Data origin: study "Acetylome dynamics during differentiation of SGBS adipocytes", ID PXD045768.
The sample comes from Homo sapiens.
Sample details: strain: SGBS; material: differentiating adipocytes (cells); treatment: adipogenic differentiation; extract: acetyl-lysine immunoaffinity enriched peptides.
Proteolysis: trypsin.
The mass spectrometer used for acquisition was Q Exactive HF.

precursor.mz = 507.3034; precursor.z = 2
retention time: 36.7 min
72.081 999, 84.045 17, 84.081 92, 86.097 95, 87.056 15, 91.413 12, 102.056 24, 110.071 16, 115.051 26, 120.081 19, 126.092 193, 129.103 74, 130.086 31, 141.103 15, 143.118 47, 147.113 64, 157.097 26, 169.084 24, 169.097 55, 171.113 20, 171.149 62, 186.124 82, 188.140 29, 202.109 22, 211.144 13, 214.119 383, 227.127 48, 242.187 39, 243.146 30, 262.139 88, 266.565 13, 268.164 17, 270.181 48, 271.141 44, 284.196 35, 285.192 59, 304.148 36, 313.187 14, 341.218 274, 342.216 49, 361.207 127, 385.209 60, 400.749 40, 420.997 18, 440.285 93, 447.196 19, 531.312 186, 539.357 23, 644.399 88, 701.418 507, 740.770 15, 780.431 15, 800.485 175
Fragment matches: imm. V (72.081); imm. K-NH3 (84.081); imm. L/I (86.097); a2+ (87.056); b2+ (115.051); imm. K(ac)-NH3 (126.092); y1-H2O+ (129.103); y1-NH3+ (130.086); imm. K(ac) (143.118); y1+ (147.113); GV internal (157.097); GI internal (171.113); a3+ (186.124); b3+ (214.119); K[Acetyl]V-CO internal (242.187); y2+ (262.139); K[Acetyl]V internal (270.181); IK[Acetyl] internal (284.196); a4+ (285.192); b4+ (313.187); GIK[Acetyl] internal (341.218); y3+ (361.207); K[Acetyl]VD internal (385.209); y7++ (400.749); VGIK[Acetyl] internal (440.285); y4+ (531.312); y5+ (644.399); y6+ (701.418); y7+ (800.485)
Candidate: GGVVGIK[Acetyl]VDK - 99%
Mods: acetylation on K7 | Elemental formula: C45H80N12O14 | Theoretical neutral mass: 1012.5917 Da | Error: +0.5 ppm | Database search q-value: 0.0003 | Organism: Homo sapiens | Precursor neutral mass: 1012.592 Da | Residues whose order the peaks leave open: none